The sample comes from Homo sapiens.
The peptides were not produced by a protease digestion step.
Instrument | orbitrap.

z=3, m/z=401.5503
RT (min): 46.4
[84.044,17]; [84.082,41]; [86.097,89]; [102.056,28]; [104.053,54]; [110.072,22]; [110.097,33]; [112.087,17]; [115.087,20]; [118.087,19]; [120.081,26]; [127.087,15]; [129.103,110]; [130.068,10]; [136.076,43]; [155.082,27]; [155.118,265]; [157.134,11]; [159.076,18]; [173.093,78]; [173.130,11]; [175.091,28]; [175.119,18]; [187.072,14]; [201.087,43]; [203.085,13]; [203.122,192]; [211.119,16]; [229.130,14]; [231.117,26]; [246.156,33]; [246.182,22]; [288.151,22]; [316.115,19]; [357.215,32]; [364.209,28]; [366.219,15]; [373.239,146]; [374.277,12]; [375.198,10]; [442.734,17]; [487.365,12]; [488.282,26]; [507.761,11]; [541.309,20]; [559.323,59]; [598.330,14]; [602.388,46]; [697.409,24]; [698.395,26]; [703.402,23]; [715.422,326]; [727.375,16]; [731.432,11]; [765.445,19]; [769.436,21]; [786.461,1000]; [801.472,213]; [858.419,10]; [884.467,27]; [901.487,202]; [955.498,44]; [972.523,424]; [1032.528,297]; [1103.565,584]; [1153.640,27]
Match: VMADARALERA (99%)
PTMs: none
Chemical formula: C49H87N17O16S
Mass error: +4.4 ppm
Explained intensity: 65%
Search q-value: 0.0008
From protein: Nuclear receptor corepressor 2 (NCOR2, Q9Y618)
Residues: 1492-1502
Organism: Homo sapiens
Precursor neutral mass: 1201.629 Da
Annotated peaks: imm. E-H2O (84.044), imm. L/I (86.097), imm. E (102.056), imm. M (104.053), imm. R-NH3 (112.087), internal-AD-CO (159.076), internal-MA-CO (175.091), internal-AD (187.072), internal-MA (203.085), a2 (203.122), y2-NH3 (229.130), b2 (231.117), y2 (246.156), y3 (375.198), y8-NH3++ (442.734), y4 (488.282), y5-H2O (541.309), y5 (559.323), y6-H2O (697.409), y6-NH3 (698.395), y6 (715.422), y7-NH3 (769.436), y7 (786.461), y8-NH3 (884.467), y8 (901.487), y9-NH3 (955.498), y9 (972.523), y10 (1103.565)